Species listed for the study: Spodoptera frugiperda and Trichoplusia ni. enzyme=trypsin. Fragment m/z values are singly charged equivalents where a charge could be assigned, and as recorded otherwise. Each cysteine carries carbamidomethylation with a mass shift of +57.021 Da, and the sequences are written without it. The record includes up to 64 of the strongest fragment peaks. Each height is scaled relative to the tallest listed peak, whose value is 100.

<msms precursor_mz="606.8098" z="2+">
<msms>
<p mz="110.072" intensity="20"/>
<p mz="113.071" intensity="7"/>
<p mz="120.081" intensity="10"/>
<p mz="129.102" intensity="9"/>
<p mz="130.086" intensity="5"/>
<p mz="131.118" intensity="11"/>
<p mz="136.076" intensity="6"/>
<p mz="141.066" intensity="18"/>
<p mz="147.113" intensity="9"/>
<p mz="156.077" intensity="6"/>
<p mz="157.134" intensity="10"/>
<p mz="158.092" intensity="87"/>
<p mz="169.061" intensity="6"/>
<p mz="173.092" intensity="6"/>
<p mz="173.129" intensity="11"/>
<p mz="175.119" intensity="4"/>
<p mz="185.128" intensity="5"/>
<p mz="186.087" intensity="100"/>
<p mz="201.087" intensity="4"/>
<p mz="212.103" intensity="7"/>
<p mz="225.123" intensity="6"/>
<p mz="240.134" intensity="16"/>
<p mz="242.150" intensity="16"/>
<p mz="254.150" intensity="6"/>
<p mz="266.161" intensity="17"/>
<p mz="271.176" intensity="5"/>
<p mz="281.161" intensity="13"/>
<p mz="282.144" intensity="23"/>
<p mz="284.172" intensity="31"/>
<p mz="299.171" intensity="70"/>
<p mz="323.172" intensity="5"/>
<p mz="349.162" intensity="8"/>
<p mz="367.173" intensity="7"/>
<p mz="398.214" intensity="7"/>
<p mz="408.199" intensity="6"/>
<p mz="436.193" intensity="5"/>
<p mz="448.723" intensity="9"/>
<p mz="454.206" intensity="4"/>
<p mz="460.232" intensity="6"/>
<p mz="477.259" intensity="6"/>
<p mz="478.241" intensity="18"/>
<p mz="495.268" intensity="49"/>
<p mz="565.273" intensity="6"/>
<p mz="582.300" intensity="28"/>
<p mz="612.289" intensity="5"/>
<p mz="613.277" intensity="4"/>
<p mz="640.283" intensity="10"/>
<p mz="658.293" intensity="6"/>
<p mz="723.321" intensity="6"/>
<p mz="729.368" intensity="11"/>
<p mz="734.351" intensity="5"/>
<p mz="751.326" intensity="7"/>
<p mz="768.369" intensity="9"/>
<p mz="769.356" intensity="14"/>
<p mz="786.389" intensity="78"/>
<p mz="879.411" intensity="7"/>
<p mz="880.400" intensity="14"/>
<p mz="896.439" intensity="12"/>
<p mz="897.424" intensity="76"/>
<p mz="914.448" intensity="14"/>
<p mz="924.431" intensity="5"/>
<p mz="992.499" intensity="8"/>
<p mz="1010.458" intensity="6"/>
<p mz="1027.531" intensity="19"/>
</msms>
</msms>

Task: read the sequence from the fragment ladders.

Precursor m/z 606.8098, charge 2+, neutral mass 1211.605 Da.

y ladder, starting at 19.018 for water plus a proton, read from the C-terminus:
y1 147.113: +128.095 = K
y2 284.172: +137.059 = H
y3 398.214: +114.042 = N
y4 495.268: +97.054 = P
y5 582.300: +87.032 = S
y6 729.368: +147.068 = F
y7 786.389: +57.021 = G
y8 914.448: +128.059 = Q
y9 1027.531: +113.083 = L/I
Step from the final y ion to the whole peptide (MH+): 185.08 = a gap that fits A + N, or G + Q (order open)

b-ion ladder, read starting at the N-terminus, from a single proton (1.007):
b2 186.087: +185.080 = a gap that fits A + N, or G + Q (order open)
b3 299.171: +113.084 = L/I

From these steps alone: [185.080]LQGFSPNHK. L = Leu or Ile.

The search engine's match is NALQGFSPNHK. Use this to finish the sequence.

185.080 Da is NA, whose residues add up to 185.080.
The whole peptide comes to 1211.605 Da, against 1211.605 measured.

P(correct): 99%
Peak assignments:
ion	m/z
immonium H	110.072
immonium F	120.081
y1-18	129.102
y1-17	130.086
y1	147.113
int AL-28	157.134
a2	158.092
b2-17	169.061
int AL	185.128
b2	186.087
int PN	212.103
int LQ	242.150
y2-18	266.161
a3	271.176
b3-18	281.161
b3-17	282.144
y2	284.172
b3	299.171
int PNH	349.162
y3	398.214
int SPNH	436.193
y8-18^2	448.723
y4-18	477.259
y4-17	478.241
y4	495.268
y5-17	565.273
y5	582.300
y6	729.368
y7-17	769.356
y7	786.389
y8-18	896.439
y8-17	897.424
y8	914.448
y9	1027.531